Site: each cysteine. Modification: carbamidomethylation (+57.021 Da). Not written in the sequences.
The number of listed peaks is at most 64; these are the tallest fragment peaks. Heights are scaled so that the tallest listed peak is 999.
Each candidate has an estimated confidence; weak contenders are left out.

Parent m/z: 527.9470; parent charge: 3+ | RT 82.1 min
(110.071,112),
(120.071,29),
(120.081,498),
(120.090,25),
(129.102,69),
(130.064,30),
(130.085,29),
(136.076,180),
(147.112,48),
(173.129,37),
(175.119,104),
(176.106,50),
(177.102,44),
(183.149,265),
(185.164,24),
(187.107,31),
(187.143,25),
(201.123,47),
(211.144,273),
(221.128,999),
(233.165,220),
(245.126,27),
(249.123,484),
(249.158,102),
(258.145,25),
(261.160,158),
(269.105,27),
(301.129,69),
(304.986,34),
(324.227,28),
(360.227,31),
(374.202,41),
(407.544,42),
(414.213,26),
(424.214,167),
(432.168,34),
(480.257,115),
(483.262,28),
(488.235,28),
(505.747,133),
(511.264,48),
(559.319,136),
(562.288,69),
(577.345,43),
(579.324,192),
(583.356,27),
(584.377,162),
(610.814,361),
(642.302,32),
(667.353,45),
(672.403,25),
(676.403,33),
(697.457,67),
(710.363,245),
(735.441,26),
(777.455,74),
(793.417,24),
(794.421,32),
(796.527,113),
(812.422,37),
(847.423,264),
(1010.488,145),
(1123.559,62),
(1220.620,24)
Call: TFIPLYHMVAFSR
How sure: 0.99
Lower-ranked matches: -
Modified residues: none
Molecular formula: C76H112N18O17S
Monoisotopic mass: 1580.8174 Da
Error: +1.1 ppm
Cleavages seen: 9 of 12
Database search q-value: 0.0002
Observed mass: 1580.819 Da
Stretches of unproven order: T1-F2, A10-S12
Explained peaks:
| m/z | ion |
|---|---|
| 110.071 | Imm-H |
| 120.081 | Imm-F |
| 136.076 | Imm-Y |
| 175.119 | y1 |
| 183.149 | internal IP-CO |
| 211.144 | internal IP |
| 221.128 | a2 |
| 233.165 | internal FI-CO |
| 245.126 | y2-NH3 |
| 249.123 | b2 |
| 261.160 | internal FI |
| 269.105 | internal HM |
| 301.129 | internal YH |
| 324.227 | internal IPL |
| 407.544 | y10³⁺ |
| 414.213 | internal LYH |
| 424.214 | y7²⁺ |
| 432.168 | internal YHM |
| 480.257 | y4 |
| 505.747 | y8²⁺ |
| 511.264 | internal PLYH |
| 562.288 | y9²⁺ |
| 579.324 | y5 |
| 610.814 | y10²⁺ |
| 642.302 | internal PLYHM |
| 667.353 | y11²⁺ |
| 710.363 | y6 |
| 847.423 | y7 |
| 1010.488 | y8 |
| 1123.559 | y9 |
| 1220.620 | y10 |

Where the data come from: The proteins were cleaved with trypsin. Recorded with HCD fragmentation (instrument: Q Exactive HF-X).